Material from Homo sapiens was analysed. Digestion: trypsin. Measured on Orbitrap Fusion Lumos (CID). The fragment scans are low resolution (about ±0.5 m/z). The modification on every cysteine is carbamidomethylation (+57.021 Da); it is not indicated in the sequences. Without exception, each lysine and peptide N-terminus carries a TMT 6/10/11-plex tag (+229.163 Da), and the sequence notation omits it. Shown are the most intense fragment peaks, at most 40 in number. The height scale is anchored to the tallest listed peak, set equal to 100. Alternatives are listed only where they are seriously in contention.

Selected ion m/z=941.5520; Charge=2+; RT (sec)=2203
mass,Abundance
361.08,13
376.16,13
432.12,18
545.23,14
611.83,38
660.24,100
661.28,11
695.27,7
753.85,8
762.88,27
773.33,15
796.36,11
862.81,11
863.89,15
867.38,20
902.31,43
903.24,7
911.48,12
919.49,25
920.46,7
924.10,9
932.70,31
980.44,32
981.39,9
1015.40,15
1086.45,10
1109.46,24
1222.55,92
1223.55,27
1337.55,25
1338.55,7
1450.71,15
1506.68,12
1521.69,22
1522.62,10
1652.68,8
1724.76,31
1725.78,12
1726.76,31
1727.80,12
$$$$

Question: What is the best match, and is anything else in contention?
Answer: MALDIEIATYRK
Probability: 99%
Lower-ranked matches: none

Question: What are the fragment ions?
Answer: [(361.08, "b1"), (376.16, "y1"), (432.12, "b2"), (545.23, "b3"), (611.83, "y8²⁺"), (660.24, "b4"), (661.28, "b4 M+1"), (695.27, "y3"), (753.85, "b11²⁺"), (773.33, "b5"), (796.36, "y4"), (867.38, "y5"), (902.31, "b6"), (903.24, "b6 M+1"), (932.70, "prec-H2O²⁺"), (980.44, "y6"), (981.39, "y6 M+1"), (1015.40, "b7"), (1086.45, "b8"), (1109.46, "y7"), (1222.55, "y8"), (1223.55, "y8 M+1"), (1337.55, "y9"), (1338.55, "y9 M+1"), (1450.71, "y10"), (1506.68, "b11"), (1521.69, "y11"), (1522.62, "y11 M+1")]